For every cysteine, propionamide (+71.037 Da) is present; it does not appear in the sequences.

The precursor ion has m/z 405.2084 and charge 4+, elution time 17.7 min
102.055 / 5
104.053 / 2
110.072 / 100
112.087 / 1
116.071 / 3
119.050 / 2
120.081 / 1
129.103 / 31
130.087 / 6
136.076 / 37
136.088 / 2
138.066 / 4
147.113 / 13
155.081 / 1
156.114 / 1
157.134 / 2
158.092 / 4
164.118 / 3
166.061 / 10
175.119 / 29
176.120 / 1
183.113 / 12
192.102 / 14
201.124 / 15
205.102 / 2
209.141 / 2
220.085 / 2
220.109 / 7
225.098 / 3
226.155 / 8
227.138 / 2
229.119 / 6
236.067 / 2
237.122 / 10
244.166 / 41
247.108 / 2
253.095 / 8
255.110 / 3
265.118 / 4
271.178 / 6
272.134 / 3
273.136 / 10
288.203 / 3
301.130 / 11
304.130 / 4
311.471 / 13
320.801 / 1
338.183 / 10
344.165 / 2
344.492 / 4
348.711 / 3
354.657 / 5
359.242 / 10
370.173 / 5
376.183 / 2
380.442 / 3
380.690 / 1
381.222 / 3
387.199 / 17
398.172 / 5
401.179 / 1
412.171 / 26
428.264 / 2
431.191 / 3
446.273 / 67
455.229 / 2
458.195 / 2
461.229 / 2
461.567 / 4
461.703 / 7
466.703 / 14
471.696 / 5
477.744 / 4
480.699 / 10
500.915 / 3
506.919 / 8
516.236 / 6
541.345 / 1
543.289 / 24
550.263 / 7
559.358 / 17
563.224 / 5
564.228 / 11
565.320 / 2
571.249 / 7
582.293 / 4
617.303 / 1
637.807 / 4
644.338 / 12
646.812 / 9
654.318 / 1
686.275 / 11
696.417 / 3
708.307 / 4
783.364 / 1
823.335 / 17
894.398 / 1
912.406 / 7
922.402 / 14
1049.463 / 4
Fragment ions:
- imm(H), 110.072
- imm(R-NH3), 112.087
- y1-NH3, 158.092
- y1, 175.119
- y1 M+1, 176.120
- a2, 209.141
- y2-NH3, 271.178
- y2, 288.203
- int(HIS), 338.183
- y6²⁺, 348.711
- y3, 359.242
- y13⁴⁺, 380.442
- y13⁴⁺ M+1, 380.690
- y4-H2O, 428.264
- y4, 446.273
- y8-NH3²⁺, 455.229
- y12³⁺, 461.229
- b8²⁺, 461.703
- y13³⁺, 506.919
- y5-H2O, 541.345
- y5, 559.358
- y6, 696.417
- b8, 922.402
Peptide call: VHDRPSDDHISALR
How sure: confident
Modified residues: none
Monoisotopic mass: 1616.8019 Da
Precursor mass error: +1.6 ppm
Matched intensity: 35%
Neutral mass: 1616.804 Da
Order taken from the database: D3-D8

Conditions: Enzyme: trypsin. Measurements were performed with Q Exactive as the instrument.